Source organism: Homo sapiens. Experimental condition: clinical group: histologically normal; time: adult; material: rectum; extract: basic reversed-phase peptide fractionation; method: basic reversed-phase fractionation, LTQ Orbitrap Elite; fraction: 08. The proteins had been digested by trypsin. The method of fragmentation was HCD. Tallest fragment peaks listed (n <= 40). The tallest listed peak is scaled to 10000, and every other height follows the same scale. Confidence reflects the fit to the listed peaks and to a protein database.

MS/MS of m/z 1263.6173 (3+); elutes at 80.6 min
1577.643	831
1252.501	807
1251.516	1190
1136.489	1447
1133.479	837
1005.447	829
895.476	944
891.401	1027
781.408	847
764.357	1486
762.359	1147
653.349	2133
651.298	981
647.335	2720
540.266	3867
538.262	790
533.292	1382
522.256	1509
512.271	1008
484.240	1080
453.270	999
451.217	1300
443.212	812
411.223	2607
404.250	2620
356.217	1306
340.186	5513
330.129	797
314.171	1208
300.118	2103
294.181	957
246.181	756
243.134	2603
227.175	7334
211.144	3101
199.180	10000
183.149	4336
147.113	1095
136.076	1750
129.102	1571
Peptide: LLEPLEAEIQQGVNLKEEDFNKDMNEDNEGTVK (confidence 90%)
Mods: none
Chemical formula: C161H258N42O61S
Theoretical neutral mass: 3787.8098 Da
Error: +5.3 ppm
Share of listed intensity explained: 80%
Backbone bonds with an ion: 14 of 32
From protein: Dystrophin (DMD, P11532)
Species: Homo sapiens
Ion assignments: 147.113 y1, 246.181 y2, 404.250 y4, 533.292 y5, 647.335 y6, 762.359 y7, 891.401 y8, 1005.447 y9, 1136.489 y10, 1251.516 y11, 227.175 b2, 356.217 b3, 453.270 b4, 895.476 b8, 129.102 y1-H2O, 199.180 a2, 183.149 int PL-CO, 211.144 int PL, 243.134 int LE, 314.171 int LEA, 330.129 int EAE, 340.186 int LEP, 411.223 int PLEA, 443.212 int LEAE, 540.266 int PLEAE, 653.349 int PLEAEI